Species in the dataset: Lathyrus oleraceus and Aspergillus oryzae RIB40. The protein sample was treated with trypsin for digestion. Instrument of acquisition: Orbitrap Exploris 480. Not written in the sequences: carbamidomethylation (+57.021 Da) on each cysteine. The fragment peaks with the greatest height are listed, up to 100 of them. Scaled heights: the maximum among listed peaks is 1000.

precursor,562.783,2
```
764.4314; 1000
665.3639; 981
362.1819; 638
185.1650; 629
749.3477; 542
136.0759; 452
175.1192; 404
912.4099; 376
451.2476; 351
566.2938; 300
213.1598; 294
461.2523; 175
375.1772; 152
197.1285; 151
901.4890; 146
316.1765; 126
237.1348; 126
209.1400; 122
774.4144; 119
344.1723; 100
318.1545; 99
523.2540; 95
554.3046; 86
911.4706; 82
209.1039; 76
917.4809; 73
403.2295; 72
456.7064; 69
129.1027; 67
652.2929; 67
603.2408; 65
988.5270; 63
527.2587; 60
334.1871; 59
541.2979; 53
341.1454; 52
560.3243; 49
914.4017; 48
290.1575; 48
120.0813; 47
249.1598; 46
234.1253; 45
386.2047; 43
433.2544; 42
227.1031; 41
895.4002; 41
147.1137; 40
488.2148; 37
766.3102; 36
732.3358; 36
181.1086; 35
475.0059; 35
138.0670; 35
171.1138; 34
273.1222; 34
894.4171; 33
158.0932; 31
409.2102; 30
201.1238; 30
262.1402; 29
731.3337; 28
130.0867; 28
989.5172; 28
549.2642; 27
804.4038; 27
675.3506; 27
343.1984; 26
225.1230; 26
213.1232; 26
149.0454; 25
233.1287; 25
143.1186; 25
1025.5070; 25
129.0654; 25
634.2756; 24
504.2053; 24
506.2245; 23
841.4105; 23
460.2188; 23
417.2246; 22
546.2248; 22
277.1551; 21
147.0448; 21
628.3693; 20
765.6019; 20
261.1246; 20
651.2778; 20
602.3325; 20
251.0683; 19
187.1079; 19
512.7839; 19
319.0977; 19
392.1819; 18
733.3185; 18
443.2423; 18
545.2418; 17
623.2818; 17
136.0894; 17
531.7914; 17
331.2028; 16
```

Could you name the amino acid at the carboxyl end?
K = lysine.

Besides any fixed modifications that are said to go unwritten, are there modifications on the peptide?
No, there is none to report.

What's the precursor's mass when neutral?
It comes to 1123.551 Da, via (m/z − 1.00728) × 2.

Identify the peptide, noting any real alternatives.
VIYPENFDK (prob. 99%)

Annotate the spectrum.
185.1650 a2+, 749.3477 y6+, 136.0759 immonium Y, 912.4099 y7+, 213.1598 b2+, 375.1772 y6++, 523.2540 y4+, 456.7064 y7++, 129.1027 y1-H2O+, 652.2929 y5+, 603.2408 int(PENFD), 341.1454 int(PEN), 120.0813 immonium F, 895.4002 y7-NH3+, 147.1137 y1+, 488.2148 int(PENF), 894.4171 y7-H2O+, 409.2102 y3+, 262.1402 y2+, 731.3337 y6-H2O+, 130.0867 y1-NH3+, 1025.5070 y8+, 634.2756 y5-H2O+, 506.2245 y4-NH3+, 392.1819 y3-NH3+

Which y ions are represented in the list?
y1, y2, y3, y4, y5, y6, y7 and y8.

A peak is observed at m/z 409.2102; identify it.
For m/z 409.2102, the assignment is y3+: the last 3 residues (FDK), charge 1+.

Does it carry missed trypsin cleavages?
None present.